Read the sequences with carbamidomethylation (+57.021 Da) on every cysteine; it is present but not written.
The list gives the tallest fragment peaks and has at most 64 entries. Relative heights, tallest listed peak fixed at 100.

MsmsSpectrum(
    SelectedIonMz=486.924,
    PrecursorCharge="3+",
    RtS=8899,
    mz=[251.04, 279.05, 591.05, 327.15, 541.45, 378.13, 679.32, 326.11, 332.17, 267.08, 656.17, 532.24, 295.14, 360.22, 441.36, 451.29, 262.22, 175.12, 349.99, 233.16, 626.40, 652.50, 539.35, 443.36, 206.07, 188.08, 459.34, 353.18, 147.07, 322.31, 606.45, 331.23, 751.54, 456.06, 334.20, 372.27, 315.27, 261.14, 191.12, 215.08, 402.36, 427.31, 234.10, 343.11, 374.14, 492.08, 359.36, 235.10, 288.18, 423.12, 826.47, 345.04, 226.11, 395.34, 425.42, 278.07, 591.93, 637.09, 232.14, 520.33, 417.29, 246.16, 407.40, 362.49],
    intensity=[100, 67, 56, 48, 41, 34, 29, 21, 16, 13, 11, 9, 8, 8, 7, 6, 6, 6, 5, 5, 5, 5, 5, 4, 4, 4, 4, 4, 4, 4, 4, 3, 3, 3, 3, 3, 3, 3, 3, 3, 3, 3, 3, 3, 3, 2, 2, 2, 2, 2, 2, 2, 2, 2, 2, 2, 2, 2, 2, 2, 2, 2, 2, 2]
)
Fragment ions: a2 = 251.04, b2 = 279.05, y10(2+) = 591.05, y5(2+) = 327.15, y9(2+) = 541.45, b3 = 378.13, y1 = 175.12, y5 = 652.50, y4 = 539.35, y6 = 751.54, b2-H2O = 261.14, y3 = 402.36, y2 = 288.18
Ranked matches:
- DYVVCAVLHNIR [99%]
Modifications: only the fixed ones
Elemental formula: C64H103N19O18S
Calculated monoisotopic mass: 1457.7449 Da
Share of listed intensity explained: 60%
Bonds covered: 8 of 11
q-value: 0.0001

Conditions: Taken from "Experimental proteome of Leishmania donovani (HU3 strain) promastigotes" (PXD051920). The analysed material came from Leishmania donovani. Sample details: strain: HU3; material: promastigote cells; time: mid-logarithmic growth phase; medium: RPMI with 10% fetal bovine serum and hemin. Protease used: trypsin. Mass spectrometer used: LTQ Orbitrap Velos. MS2 resolution: low (0.5 m/z tolerance).